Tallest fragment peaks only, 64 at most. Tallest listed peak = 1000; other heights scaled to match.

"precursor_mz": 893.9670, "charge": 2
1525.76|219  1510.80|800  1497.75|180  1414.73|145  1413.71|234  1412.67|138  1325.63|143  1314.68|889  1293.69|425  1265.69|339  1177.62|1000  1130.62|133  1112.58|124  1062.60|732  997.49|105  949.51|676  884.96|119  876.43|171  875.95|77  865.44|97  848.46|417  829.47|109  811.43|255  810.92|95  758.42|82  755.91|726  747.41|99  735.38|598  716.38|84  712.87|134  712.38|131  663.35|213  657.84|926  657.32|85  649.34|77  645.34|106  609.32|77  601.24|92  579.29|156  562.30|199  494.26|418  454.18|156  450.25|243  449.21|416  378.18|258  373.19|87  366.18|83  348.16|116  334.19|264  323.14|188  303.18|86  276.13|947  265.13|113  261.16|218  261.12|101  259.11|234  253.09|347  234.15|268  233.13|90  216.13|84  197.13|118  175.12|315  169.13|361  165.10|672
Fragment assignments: y1 +R 175.12; y3 +GA 303.18; y4 +F 450.25; y5 +E 579.29; y7 +GV 735.38; y8 +I 848.46; y9 +T 949.51; y10 +L 1062.60; y11 +D 1177.62; y12 +H 1314.68; y12++ 657.84; y14 +PV 1510.80; y14++ 755.91; b2 +FQ 276.13; b3 +P 373.19; b5 +VH 609.32; y15-H2O++ 810.92; y15-NH3++ 811.43; b2-NH3 259.11; prec-NH3++ 884.96; int PV-CO 169.13; int PV 197.13; int HD 253.09; int PVH 334.19; int HDL 366.18; int PVHD 449.21; int PVHDL 562.30
Rank 1: FQPVHDLTIGVEFGAR selected as M+1 (probable, 90%)
Modifications: none
Molecular formula: C82H124N22O23
Calculated monoisotopic mass: 1784.9210 Da
Intensity explained: 63%
Neutral mass: 1785.919 Da (M+1 peak)

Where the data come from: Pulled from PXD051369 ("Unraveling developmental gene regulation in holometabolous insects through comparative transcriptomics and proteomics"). The origin of the sample is Bombyx mori. Recorded for this sample: material: whole animal; time: pupa, day 3 post-pupation; stage: pupa. The protease used was trypsin. MS/MS on Orbitrap Exploris 480, fragmentation by HCD.